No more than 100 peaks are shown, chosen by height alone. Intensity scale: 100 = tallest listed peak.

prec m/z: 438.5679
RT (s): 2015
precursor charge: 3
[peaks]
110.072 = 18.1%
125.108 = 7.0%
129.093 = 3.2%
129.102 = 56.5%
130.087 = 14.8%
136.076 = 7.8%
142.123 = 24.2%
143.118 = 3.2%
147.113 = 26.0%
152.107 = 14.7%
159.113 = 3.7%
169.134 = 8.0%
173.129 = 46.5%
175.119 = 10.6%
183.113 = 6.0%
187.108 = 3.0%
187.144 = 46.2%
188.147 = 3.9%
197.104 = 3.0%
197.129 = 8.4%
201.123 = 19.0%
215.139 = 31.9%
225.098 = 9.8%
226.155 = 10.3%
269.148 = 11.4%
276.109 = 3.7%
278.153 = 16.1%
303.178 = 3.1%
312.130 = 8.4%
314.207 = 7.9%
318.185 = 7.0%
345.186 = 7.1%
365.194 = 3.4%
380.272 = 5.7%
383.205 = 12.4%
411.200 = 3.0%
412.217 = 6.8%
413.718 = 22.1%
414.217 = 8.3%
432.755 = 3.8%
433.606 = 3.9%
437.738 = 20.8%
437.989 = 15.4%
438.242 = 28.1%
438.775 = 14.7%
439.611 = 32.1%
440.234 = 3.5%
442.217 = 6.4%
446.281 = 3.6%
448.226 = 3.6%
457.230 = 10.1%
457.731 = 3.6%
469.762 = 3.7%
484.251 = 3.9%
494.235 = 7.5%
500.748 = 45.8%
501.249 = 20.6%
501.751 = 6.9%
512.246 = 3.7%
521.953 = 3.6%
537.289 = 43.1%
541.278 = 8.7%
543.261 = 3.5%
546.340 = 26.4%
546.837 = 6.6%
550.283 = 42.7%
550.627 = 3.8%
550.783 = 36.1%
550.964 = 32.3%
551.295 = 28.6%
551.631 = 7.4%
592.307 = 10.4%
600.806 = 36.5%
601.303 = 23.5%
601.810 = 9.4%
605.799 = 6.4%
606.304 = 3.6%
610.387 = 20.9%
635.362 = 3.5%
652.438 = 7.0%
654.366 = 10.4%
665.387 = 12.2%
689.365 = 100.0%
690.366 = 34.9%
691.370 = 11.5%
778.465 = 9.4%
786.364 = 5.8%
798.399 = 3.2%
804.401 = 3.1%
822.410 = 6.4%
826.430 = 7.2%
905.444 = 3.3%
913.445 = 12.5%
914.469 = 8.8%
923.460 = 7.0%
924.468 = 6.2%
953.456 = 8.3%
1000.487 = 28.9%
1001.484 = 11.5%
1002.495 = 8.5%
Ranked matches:
* LTVSSHPNSLMK	0.99
PTMs: none
Formula: C56H96N16O18S
Monoisotopic mass: 1312.6809 Da
Mass error: +0.7 ppm
Intensity explained: 60%
Bond coverage: 10 of 11
Protein match: Serine/threonine-protein kinase PLK1 (PLK1, P53350)
Organism: Homo sapiens
Residues whose order the peaks leave open: N8-S9
Fragment annotation:
mz,ion
110.072,imm. H
129.102,y1-H2O
130.087,y1-NH3
147.113,y1
159.113,internal VS-CO
173.129,internal TV-CO
183.113,internal TV-H2O
187.108,internal VS
187.144,a2
188.147,a2 13C
197.104,internal SH-CO
197.129,b2-H2O
201.123,internal TV
215.139,b2
225.098,internal SH
278.153,y2
312.130,internal SSH
314.207,b3
345.186,y6++
411.200,internal VSSH
412.217,internal PNSL
413.718,y7++
414.217,y7++ 13C
448.226,y8-H2O++
457.230,y8++
457.731,y8++ 13C
500.748,y9++
501.249,y9++ 13C
501.751,y9++ 13C2
541.278,y10-H2O++
543.261,internal PNSLM
550.283,y10++
550.783,y10++ 13C
592.307,y5
600.806,y11++
601.303,y11++ 13C
601.810,y11++ 13C2
689.365,y6
690.366,y6 13C
691.370,y6 13C2
826.430,y7
905.444,b9-H2O
923.460,b9
924.468,b9 13C
1000.487,y9
1001.484,y9 13C
1002.495,y9 13C2

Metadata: Origin (species): Homo sapiens. Fragmentation mode: HCD.